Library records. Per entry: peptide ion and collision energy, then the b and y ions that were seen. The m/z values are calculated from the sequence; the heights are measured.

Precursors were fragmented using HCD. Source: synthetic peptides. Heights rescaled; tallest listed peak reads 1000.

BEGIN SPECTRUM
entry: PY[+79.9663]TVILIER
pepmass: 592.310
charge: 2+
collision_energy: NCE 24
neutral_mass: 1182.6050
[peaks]
  (175.119 | 490) [y1]
  (304.162 | 290) [y2]
  (341.090 | 900) [b2]
  (417.246 | 410) [y3]
  (442.137 | 350) [b3]
  (530.330 | 840) [y4]
  (541.206 | 630) [b4]
  (643.414 | 540) [y5]
  (654.290 | 600) [b5]
  (742.482 | 270) [y6]
  (767.374 | 360) [b6]
  (843.530 | 1000) [y7]
  (880.458 | 160) [b7]
  (1009.501 | 140) [b8]
  (1086.559 | 280) [y8]
END SPECTRUM

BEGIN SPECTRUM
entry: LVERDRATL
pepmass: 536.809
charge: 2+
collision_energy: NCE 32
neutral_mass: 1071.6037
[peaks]
  (132.102 | 20) [y1]
  (213.160 | 50) [b2]
  (233.150 | 30) [y2]
  (366.212 | 100) [y6²⁺]
  (385.219 | 90) [b6²⁺]
  (420.738 | 20) [b7²⁺]
  (430.733 | 20) [y7²⁺]
  (460.288 | 80) [y4]
  (471.262 | 40) [b8²⁺]
  (480.267 | 1000) [y8²⁺]
  (498.303 | 10) [b4]
  (575.315 | 40) [y5]
  (613.330 | 90) [b5]
END SPECTRUM

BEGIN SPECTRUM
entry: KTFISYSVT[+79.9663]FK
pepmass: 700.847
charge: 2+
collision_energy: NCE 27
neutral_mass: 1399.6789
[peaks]
  (147.113 | 439) [y1]
  (230.150 | 610) [b2]
  (294.181 | 756) [y2]
  (377.218 | 708) [b3]
  (475.195 | 98) [y3]
  (490.302 | 537) [b4]
  (577.334 | 268) [b5]
  (661.296 | 195) [y5]
  (740.398 | 195) [b6]
  (824.359 | 317) [y6]
  (827.430 | 98) [b7]
  (911.391 | 1000) [y7]
  (926.498 | 976) [b8]
  (1024.475 | 439) [y8]
  (1171.543 | 805) [y9]
  (1254.581 | 171) [b10]
  (1272.591 | 805) [y10]
END SPECTRUM

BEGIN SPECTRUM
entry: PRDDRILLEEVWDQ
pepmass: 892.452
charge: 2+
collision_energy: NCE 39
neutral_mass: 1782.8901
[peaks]
  (147.076 | 340) [y1]
  (254.161 | 230) [b2]
  (262.103 | 180) [y2]
  (369.188 | 300) [b3]
  (433.746 | 160) [b7²⁺]
  (448.183 | 70) [y3]
  (484.215 | 380) [b4]
  (490.288 | 80) [b8²⁺]
  (554.809 | 470) [b9²⁺]
  (619.330 | 1000) [b10²⁺]
  (640.316 | 40) [b5]
  (668.865 | 190) [b11²⁺]
  (761.904 | 100) [b12²⁺]
  (819.418 | 590) [b13²⁺]
  (1108.611 | 40) [b9]
  (1237.654 | 70) [b10]
  (1300.690 | 110) [y10]
  (1415.717 | 70) [y11]
  (1530.743 | 50) [y12]
END SPECTRUM

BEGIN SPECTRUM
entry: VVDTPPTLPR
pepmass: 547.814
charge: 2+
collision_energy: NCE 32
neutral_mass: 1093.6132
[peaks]
  (175.119 | 10) [y1]
  (199.144 | 440) [b2]
  (272.172 | 80) [y2]
  (292.182 | 60) [y5²⁺]
  (314.171 | 200) [b3]
  (340.708 | 610) [y6²⁺]
  (385.256 | 20) [y3]
  (391.232 | 40) [y7²⁺]
  (415.219 | 110) [b4]
  (486.303 | 30) [y4]
  (583.356 | 310) [y5]
  (680.409 | 1000) [y6]
  (781.457 | 320) [y7]
  (896.484 | 870) [y8]
  (995.552 | 50) [y9]
END SPECTRUM

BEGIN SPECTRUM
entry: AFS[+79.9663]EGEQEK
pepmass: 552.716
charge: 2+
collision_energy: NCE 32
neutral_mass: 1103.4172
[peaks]
  (147.113 | 180) [y1]
  (219.113 | 480) [b2]
  (276.155 | 160) [y2]
  (386.111 | 90) [b3]
  (404.214 | 180) [y3]
  (517.197 | 70) [y8²⁺]
  (533.257 | 160) [y4]
  (590.278 | 1000) [y5]
  (719.321 | 360) [y6]
  (886.319 | 430) [y7]
END SPECTRUM

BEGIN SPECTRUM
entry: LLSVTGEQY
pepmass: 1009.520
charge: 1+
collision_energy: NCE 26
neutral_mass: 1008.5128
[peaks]
  (182.081 | 30) [y1]
  (227.175 | 150) [b2]
  (310.140 | 440) [y2]
  (314.207 | 180) [b3]
  (413.276 | 70) [b4]
  (439.182 | 100) [y3]
  (496.204 | 100) [y4]
  (514.324 | 280) [b5]
  (571.345 | 110) [b6]
  (597.251 | 1000) [y5]
  (696.320 | 240) [y6]
  (700.388 | 340) [b7]
  (783.352 | 300) [y7]
  (828.446 | 340) [b8]
  (896.436 | 30) [y8]
END SPECTRUM

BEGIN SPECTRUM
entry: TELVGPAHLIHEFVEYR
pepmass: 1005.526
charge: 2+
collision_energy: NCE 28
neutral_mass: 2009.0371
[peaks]
  (175.119 | 120) [y1]
  (231.098 | 390) [b2]
  (338.182 | 430) [y2]
  (344.182 | 500) [b3]
  (443.250 | 60) [b4]
  (467.225 | 90) [y3]
  (500.271 | 50) [b5]
  (566.293 | 60) [y4]
  (668.361 | 50) [b7]
  (671.849 | 120) [y10²⁺]
  (713.362 | 190) [y5]
  (755.894 | 490) [y12²⁺]
  (784.404 | 1000) [y13²⁺]
  (805.420 | 190) [b8]
  (833.939 | 390) [y14²⁺]
  (842.404 | 160) [y6]
  (890.481 | 520) [y15²⁺]
  (918.504 | 250) [b9]
  (955.002 | 40) [y16²⁺]
  (979.463 | 570) [y7]
  (1031.588 | 210) [b10]
  (1092.547 | 400) [y8]
  (1168.647 | 90) [b11]
  (1205.631 | 300) [y9]
  (1297.690 | 80) [b12]
  (1342.690 | 210) [y10]
  (1413.727 | 70) [y11]
  (1444.758 | 40) [b13]
  (1510.780 | 190) [y12]
  (1543.827 | 40) [b14]
  (1567.802 | 400) [y13]
  (1666.870 | 70) [y14]
  (1672.869 | 110) [b15]
END SPECTRUM

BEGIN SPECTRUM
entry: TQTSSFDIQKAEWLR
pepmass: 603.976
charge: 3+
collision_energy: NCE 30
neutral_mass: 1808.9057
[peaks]
  (175.119 | 50) [y1]
  (230.114 | 470) [b2]
  (288.203 | 30) [y2]
  (331.161 | 70) [b3]
  (401.732 | 60) [y6²⁺]
  (465.761 | 50) [y7²⁺]
  (522.303 | 110) [y8²⁺]
  (579.817 | 130) [y9²⁺]
  (603.325 | 310) [y4]
  (653.351 | 150) [y10²⁺]
  (674.362 | 30) [y5]
  (696.867 | 300) [y11²⁺]
  (740.383 | 380) [y12²⁺]
  (767.321 | 40) [b7]
  (790.907 | 1000) [y13²⁺]
  (802.457 | 410) [y6]
  (930.516 | 360) [y7]
  (1043.600 | 150) [y8]
  (1158.627 | 100) [y9]
  (1305.695 | 30) [y10]
  (1392.727 | 30) [y11]
END SPECTRUM